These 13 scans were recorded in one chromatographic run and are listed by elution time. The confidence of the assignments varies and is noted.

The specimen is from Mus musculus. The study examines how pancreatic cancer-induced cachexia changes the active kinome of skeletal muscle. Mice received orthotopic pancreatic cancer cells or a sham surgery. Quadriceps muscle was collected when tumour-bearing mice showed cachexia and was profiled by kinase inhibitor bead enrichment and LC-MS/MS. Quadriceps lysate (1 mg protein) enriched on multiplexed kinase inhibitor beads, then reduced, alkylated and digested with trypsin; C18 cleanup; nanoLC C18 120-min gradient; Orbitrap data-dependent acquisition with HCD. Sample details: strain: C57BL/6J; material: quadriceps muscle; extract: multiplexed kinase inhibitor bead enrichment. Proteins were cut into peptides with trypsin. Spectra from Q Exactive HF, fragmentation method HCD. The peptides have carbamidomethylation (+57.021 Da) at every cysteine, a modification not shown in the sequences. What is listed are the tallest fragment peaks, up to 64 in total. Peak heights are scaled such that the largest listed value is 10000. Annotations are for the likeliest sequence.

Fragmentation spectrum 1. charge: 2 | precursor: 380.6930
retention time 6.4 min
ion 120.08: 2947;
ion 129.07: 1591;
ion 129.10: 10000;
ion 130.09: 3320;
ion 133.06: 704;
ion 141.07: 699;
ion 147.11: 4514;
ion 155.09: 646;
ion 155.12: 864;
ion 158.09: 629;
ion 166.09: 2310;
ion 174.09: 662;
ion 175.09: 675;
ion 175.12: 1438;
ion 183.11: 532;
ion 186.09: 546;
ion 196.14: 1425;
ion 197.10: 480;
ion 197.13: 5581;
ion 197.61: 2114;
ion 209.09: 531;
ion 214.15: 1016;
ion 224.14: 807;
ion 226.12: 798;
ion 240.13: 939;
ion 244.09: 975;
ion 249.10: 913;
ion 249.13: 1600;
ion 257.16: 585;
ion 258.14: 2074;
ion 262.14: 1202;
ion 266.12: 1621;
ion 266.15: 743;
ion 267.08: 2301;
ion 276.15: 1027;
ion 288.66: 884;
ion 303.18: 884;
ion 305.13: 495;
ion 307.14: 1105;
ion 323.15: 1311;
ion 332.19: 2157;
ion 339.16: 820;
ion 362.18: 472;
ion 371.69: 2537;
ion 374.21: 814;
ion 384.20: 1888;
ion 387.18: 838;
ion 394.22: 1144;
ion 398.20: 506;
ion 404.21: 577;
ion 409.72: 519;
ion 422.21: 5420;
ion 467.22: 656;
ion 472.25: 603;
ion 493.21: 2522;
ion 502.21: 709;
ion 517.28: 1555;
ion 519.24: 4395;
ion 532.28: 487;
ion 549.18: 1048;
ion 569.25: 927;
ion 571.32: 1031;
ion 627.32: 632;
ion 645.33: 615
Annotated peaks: {"133.06": "y1", "214.15": "a2", "224.14": "b2-H2O", "339.16": "b3-H2O", "371.69": "parent-H2O++", "387.18": "y4-NH3", "404.21": "y4", "502.21": "y5-NH3", "519.24": "y5", "571.32": "b5"}
Assignment: QLDTLGN - 60%; PVNSSEK - 10%
Another sequence also explains some of the peaks.

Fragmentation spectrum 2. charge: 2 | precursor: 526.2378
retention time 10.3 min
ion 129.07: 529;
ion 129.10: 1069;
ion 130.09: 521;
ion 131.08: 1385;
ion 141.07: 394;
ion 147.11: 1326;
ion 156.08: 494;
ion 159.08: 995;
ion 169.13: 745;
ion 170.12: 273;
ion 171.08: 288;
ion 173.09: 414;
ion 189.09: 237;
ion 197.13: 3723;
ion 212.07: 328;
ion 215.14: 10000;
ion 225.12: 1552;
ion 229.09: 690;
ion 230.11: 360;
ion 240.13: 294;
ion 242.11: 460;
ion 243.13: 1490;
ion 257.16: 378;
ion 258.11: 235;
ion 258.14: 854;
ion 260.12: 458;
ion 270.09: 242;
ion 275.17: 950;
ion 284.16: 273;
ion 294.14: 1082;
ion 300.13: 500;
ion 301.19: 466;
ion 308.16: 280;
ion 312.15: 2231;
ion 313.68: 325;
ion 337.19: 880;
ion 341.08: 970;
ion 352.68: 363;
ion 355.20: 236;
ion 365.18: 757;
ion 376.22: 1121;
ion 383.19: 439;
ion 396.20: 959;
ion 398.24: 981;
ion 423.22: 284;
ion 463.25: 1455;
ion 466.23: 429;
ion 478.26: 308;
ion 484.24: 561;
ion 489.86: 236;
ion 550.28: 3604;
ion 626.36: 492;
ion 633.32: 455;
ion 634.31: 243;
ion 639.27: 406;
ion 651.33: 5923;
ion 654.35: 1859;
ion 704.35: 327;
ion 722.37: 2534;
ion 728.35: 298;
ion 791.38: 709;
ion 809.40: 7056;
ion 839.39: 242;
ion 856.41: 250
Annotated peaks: nothing assigned
Assignment: unidentified

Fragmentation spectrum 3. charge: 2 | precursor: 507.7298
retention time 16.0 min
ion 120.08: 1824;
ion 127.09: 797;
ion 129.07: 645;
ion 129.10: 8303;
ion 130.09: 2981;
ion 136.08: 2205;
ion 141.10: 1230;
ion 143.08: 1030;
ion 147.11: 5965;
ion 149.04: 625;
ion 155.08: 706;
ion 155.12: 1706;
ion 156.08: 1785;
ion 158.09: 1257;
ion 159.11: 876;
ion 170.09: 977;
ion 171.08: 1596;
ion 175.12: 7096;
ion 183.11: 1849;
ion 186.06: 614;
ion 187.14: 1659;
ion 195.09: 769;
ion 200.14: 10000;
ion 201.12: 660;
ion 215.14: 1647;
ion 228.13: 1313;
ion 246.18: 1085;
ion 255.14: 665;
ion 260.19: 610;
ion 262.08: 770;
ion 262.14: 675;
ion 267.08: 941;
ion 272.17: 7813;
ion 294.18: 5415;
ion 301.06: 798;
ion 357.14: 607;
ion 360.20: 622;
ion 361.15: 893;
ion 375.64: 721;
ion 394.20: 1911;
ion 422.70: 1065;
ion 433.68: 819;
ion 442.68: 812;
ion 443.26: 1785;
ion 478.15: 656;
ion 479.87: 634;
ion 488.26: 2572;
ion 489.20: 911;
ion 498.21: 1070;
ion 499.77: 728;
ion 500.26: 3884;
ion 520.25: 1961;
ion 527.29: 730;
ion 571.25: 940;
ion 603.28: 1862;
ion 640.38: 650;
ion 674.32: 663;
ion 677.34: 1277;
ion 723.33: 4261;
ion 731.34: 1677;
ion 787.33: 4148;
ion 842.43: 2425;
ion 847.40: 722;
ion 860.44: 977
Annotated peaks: {"129.10": "y1-H2O", "130.09": "y1-NH3", "136.08": "Y immonium", "147.11": "y1", "200.14": "a2", "228.13": "b2", "571.25": "y4", "723.33": "y6-CH4SO", "787.33": "y6"}
Assignment: NISENM(ox)YK - 35%

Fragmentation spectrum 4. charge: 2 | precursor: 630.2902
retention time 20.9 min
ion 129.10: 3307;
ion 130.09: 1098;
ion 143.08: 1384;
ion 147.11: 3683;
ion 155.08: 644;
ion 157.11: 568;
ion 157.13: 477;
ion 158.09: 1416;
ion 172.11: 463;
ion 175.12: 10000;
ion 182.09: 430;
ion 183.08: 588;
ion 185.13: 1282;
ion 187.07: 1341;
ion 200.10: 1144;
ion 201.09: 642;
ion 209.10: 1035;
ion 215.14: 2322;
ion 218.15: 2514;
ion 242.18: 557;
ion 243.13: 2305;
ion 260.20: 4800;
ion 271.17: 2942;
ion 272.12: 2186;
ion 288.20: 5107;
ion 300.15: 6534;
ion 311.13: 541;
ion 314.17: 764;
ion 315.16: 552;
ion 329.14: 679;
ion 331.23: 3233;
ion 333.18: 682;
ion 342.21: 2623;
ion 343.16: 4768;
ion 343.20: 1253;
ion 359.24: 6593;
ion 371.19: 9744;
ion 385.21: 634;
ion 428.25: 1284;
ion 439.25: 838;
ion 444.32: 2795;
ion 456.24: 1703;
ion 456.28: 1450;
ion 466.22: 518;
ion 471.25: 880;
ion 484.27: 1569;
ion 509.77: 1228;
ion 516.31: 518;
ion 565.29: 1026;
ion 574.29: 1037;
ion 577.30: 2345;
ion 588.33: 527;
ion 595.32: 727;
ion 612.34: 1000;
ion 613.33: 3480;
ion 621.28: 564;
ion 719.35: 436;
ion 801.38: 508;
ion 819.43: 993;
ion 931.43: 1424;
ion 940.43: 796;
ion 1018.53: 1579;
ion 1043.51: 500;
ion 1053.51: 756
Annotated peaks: {"129.10": "y1-H2O", "130.09": "y1-NH3", "147.11": "y1", "172.11": "a2", "182.09": "b2-H2O", "183.08": "b2-NH3", "200.10": "b2", "311.13": "b3-H2O", "315.16": "y3-H2O", "329.14": "b3", "333.18": "y3", "466.22": "y9++", "621.28": "parent-H2O++", "719.35": "y7", "931.43": "y9"}
Assignment: QAEPDGTEVADK - 75%

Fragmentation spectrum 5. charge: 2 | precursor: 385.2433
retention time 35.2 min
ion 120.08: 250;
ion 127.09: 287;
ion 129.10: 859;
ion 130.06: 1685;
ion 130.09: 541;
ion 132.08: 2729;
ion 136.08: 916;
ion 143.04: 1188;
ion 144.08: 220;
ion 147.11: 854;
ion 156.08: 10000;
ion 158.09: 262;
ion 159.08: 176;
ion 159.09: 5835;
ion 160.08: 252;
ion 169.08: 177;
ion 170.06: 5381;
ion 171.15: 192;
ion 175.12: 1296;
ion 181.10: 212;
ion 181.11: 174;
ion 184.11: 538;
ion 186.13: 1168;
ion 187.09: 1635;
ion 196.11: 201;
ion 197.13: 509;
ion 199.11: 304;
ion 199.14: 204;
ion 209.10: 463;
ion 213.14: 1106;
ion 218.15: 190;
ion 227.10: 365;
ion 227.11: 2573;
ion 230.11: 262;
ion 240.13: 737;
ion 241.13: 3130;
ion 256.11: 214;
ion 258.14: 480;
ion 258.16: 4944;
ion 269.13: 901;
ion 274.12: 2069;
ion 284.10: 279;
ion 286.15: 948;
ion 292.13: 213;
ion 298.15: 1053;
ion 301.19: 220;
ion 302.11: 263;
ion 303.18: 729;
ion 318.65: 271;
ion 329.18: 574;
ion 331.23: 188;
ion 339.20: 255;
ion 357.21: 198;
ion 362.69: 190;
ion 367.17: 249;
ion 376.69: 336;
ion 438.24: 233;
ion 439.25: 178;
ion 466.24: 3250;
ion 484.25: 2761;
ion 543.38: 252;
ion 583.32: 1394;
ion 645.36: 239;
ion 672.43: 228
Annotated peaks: {"129.10": "y1-H2O", "130.09": "y1-NH3", "147.11": "y1", "199.11": "a2", "218.15": "y2", "227.10": "b2", "331.23": "y3", "439.25": "b4", "543.38": "y5", "672.43": "y6"}
Assignment: PEIVLAK - 60%

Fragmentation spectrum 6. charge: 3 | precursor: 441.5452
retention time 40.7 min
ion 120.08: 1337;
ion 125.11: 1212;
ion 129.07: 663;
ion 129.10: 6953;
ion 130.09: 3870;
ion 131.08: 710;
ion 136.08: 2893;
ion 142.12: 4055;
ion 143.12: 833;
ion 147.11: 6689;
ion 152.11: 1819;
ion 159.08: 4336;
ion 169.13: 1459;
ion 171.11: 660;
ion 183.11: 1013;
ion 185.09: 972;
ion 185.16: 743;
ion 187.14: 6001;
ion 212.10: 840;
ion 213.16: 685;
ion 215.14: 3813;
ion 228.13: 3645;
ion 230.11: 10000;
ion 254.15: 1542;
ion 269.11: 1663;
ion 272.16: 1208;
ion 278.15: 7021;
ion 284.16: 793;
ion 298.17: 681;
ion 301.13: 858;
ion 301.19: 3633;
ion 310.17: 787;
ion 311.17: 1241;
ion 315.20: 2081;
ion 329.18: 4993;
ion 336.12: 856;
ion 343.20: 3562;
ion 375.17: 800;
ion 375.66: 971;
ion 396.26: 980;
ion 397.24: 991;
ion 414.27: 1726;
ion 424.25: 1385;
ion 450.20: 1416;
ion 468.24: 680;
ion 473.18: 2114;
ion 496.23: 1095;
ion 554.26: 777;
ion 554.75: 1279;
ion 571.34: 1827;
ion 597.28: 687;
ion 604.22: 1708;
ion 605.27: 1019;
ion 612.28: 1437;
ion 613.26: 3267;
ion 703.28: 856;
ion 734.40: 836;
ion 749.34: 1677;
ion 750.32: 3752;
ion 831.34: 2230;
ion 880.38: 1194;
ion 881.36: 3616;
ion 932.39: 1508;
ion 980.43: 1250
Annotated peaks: {"129.10": "y1-H2O", "130.09": "y1-NH3", "136.08": "Y immonium", "147.11": "y1", "187.14": "a2", "212.10": "int TGA-H2O", "215.14": "b2", "228.13": "int GAV", "230.11": "int TGA", "254.15": "b3-H2O", "272.16": "b3", "278.15": "y2", "315.20": "a4", "329.18": "int TGAV", "336.12": "int YGN(deam)", "343.20": "b4", "375.17": "y3-H2O", "375.66": "y6++", "424.25": "b5-H2O", "450.20": "y4", "473.18": "int HYGN(deam)", "554.75": "y10++", "605.27": "y11++", "613.26": "y5", "750.32": "y6", "881.36": "y7", "980.43": "y8"}
Assignment: LTGAVMHYGN(deam)MK - 98%

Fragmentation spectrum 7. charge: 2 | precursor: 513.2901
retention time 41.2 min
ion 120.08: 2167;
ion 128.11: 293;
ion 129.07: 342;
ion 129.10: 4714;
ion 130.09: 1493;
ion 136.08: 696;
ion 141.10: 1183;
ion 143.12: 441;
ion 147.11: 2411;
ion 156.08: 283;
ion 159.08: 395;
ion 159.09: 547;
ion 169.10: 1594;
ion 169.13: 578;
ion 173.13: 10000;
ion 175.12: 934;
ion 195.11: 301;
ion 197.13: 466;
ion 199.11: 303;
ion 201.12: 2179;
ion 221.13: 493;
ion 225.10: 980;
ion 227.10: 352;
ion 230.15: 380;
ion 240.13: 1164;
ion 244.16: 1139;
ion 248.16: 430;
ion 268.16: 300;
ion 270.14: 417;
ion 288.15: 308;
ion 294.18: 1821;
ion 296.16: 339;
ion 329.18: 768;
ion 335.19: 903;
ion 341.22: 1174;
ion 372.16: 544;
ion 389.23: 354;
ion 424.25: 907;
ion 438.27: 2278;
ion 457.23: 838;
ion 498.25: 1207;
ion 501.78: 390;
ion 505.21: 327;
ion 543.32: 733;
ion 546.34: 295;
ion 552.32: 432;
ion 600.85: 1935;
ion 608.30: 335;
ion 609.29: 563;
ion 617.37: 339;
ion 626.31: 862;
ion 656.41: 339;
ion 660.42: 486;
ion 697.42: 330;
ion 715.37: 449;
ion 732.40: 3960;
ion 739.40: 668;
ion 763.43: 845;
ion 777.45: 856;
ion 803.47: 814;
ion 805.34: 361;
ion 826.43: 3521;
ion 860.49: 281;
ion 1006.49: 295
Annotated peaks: {"120.08": "F immonium", "129.10": "y1-H2O", "130.09": "y1-NH3", "136.08": "Y immonium", "147.11": "y1", "294.18": "y2", "546.34": "b4", "617.37": "b5", "715.37": "b6-NH3", "732.40": "b6"}
Assignment: RILYADFK - 95%

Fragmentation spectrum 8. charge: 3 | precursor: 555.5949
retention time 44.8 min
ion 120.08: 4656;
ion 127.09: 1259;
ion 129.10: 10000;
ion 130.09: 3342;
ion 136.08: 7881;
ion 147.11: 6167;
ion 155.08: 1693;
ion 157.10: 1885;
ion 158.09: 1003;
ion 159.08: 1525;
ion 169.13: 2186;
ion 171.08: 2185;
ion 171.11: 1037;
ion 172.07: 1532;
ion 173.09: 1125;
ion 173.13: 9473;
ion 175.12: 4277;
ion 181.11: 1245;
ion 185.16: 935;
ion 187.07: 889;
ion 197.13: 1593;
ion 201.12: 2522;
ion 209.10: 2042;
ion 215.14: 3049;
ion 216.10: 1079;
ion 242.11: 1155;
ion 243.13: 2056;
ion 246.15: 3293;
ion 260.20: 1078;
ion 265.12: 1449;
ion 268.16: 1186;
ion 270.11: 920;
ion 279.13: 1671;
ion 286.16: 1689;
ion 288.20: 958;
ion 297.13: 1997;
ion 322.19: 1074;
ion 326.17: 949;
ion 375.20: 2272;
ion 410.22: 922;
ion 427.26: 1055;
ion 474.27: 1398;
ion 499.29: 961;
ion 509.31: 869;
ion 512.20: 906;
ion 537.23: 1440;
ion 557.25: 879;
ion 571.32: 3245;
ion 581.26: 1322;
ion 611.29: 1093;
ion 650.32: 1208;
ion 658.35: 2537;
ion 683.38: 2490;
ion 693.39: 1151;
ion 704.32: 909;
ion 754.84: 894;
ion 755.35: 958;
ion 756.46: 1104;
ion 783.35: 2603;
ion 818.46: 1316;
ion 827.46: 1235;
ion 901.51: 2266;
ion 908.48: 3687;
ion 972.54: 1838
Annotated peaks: {"129.10": "a2", "157.10": "b2", "158.09": "y1-NH3", "175.12": "y1", "216.10": "int GTG", "246.15": "y2", "286.16": "y5++", "326.17": "int EPV", "375.20": "y3", "474.27": "y4", "571.32": "y5", "611.29": "y11++", "658.35": "y6", "704.32": "y13++", "754.84": "y14++", "783.35": "y15++"}
Assignment: VGTGEPVETDSPVEAR plus a sodium ion in place of a proton (+21.982 Da), site not determined - 90%

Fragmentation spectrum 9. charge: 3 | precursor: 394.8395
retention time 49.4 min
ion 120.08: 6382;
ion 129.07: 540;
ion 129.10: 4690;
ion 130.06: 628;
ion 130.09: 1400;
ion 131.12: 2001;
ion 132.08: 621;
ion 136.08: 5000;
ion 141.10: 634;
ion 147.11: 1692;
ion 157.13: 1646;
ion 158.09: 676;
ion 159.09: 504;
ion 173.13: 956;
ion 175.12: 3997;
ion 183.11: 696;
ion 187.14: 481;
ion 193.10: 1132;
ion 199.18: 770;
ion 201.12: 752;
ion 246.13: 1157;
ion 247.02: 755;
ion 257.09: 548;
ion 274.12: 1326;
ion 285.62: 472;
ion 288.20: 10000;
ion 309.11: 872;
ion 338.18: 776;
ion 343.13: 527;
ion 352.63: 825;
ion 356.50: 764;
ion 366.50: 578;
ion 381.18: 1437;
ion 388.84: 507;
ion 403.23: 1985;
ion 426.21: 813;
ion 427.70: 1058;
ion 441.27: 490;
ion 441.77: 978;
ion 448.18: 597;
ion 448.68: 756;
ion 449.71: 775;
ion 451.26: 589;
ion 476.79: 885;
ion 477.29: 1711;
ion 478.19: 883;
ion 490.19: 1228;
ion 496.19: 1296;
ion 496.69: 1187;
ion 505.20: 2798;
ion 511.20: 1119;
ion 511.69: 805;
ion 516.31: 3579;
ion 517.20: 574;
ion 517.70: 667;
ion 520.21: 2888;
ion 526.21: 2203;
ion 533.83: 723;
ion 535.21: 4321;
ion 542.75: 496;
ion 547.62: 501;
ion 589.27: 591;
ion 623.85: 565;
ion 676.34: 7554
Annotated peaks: {"136.08": "Y immonium", "158.09": "y1-NH3", "175.12": "y1", "338.18": "y2", "388.84": "parent-H2O+++", "451.26": "y3", "478.19": "y7++", "526.21": "y8-H2O++", "535.21": "y8++"}
Assignment: INYSESLYR with a calcium ion in place of two protons (+37.947 Da) (unlocalised) - 90%

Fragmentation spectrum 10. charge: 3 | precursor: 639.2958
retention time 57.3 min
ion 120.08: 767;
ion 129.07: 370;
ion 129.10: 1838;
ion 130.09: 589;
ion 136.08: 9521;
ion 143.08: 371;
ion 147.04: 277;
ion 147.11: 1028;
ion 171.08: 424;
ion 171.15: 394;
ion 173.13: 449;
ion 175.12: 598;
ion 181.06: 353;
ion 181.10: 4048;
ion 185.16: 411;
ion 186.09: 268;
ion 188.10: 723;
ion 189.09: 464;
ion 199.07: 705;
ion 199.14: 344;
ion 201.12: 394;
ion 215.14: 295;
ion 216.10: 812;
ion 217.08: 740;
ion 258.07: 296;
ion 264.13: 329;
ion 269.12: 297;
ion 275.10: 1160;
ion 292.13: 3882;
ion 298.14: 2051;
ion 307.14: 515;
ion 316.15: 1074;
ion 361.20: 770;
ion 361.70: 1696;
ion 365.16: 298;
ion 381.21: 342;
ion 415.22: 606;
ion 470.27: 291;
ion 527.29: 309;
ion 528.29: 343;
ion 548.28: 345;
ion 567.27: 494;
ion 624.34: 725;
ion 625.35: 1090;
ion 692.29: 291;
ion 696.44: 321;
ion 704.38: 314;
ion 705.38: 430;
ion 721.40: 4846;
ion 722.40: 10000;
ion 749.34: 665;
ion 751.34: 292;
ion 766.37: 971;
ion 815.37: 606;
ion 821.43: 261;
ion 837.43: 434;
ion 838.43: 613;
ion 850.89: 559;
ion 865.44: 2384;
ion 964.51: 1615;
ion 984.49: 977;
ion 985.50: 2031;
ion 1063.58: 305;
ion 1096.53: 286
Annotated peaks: {"129.10": "y1-H2O", "130.09": "y1-NH3", "147.11": "y1", "188.10": "a2", "199.07": "b2-NH3", "216.10": "b2", "269.12": "b3-H2O", "307.14": "y2", "751.34": "y14++", "766.37": "b9-NH3", "815.37": "y16++", "850.89": "y17++"}
Assignment: NTAGAISAPSESTGTIICK plus a potassium ion in place of a proton (+37.956 Da), site not determined - 35%

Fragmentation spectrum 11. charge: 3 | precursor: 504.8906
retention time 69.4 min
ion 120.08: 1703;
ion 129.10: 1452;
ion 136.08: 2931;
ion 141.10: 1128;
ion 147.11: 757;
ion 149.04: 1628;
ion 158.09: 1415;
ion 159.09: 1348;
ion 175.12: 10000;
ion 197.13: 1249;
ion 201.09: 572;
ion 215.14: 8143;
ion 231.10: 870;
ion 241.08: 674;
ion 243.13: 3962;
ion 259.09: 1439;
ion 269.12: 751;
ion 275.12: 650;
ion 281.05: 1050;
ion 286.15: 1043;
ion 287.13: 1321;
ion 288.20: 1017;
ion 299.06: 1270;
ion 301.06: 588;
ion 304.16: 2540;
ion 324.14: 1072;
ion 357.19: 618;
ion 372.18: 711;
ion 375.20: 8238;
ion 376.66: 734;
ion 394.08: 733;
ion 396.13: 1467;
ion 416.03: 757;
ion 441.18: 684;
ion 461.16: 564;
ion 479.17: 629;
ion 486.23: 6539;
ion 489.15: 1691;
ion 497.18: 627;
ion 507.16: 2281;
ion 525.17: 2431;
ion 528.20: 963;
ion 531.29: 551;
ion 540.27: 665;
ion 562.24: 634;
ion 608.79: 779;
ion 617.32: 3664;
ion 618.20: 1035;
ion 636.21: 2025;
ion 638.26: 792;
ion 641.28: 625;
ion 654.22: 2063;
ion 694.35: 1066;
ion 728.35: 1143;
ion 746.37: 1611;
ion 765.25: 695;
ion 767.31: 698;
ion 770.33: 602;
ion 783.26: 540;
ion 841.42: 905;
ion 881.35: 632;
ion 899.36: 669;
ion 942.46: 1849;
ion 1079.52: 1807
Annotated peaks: {"158.09": "y1-NH3", "175.12": "y1", "201.09": "int AE", "215.14": "a2", "231.10": "int EE-CO", "241.08": "int EE-H2O", "243.13": "b2", "259.09": "int EE", "286.15": "y2-H2O", "287.13": "y2-NH3", "304.16": "y2", "357.19": "y3-H2O", "372.18": "b3", "375.20": "y3", "376.66": "y6-H2O++", "396.13": "int EIE(al)", "441.18": "y7-H2O++", "525.17": "int EEIE(al)", "528.20": "y4", "562.24": "y9-H2O++", "641.28": "y5", "770.33": "y6", "881.35": "y7-H2O", "899.36": "y7"}
Assignment: IEELEEEIEAER + an aluminium ion in place of three protons (+23.958 Da) (site open) - 45%; IEELEEELEAER and an aluminium ion in place of three protons (+23.958 Da), position not fixed by the fragments - 45%
Mass alone cannot separate the I and L versions.

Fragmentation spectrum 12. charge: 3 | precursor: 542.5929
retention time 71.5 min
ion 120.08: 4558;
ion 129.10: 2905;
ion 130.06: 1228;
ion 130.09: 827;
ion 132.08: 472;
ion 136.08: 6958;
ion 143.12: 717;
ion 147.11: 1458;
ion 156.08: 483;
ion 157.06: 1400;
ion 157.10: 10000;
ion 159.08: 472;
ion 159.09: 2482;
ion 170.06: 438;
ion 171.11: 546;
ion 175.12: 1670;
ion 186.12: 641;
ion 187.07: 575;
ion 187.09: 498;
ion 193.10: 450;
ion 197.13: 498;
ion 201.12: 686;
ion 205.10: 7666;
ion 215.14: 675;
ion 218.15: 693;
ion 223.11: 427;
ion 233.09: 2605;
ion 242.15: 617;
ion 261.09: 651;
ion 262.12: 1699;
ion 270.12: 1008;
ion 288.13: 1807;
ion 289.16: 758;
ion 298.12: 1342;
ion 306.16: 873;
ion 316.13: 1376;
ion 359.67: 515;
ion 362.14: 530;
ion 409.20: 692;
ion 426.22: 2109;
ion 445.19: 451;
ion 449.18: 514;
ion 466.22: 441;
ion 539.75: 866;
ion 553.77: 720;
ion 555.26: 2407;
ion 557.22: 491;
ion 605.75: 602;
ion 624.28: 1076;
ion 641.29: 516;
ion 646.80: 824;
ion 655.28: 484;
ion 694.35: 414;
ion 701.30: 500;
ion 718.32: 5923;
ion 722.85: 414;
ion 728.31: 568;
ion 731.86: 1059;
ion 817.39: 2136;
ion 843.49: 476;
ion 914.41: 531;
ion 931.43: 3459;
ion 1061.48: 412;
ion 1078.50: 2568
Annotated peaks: {"129.10": "y1-H2O", "130.09": "y1-NH3", "136.08": "Y immonium", "147.11": "y1", "193.10": "a2", "201.12": "y2-NH3", "218.15": "y2", "553.77": "y10++", "646.80": "y12++", "722.85": "y14-H2O++", "731.86": "y14++"}
Assignment: YGIGEPLESEPVVAK + a calcium ion in place of two protons (+37.947 Da) (site open) - 40%

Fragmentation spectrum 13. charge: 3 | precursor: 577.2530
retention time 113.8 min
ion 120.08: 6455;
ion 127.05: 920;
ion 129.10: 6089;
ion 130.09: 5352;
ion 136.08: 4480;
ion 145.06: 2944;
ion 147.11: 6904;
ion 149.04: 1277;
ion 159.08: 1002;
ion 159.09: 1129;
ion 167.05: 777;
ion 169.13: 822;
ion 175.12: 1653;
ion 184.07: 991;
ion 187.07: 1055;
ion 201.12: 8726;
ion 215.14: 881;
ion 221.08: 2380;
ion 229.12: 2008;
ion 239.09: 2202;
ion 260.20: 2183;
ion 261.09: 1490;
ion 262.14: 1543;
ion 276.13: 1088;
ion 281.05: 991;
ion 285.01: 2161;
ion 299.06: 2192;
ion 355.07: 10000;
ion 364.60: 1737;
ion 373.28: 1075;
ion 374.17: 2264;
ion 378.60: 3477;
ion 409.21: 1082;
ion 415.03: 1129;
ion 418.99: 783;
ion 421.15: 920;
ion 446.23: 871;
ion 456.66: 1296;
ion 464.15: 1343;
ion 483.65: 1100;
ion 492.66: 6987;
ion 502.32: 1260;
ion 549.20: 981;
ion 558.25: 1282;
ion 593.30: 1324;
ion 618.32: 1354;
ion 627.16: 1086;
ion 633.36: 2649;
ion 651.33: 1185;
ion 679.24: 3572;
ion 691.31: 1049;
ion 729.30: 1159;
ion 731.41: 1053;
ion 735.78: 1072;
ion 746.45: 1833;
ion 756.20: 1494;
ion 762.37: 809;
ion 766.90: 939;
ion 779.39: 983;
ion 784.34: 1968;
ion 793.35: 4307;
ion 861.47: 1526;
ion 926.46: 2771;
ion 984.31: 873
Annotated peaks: {"127.05": "b2-H2O", "129.10": "y1-H2O", "130.09": "y1-NH3", "145.06": "b2", "147.11": "y1", "184.07": "b3-H2O", "260.20": "y2", "373.28": "y3", "374.17": "int IME", "502.32": "y4", "558.25": "y14+++", "627.16": "b6", "633.36": "y5", "691.31": "y11-H2O++", "746.45": "y6", "756.20": "b7", "784.34": "y13-H2O++", "793.35": "y13++", "861.47": "y7", "984.31": "b9"}
Assignment: GSGEEEEIDIMELLK with a calcium ion in place of two protons (+37.947 Da) (unlocalised) - 90%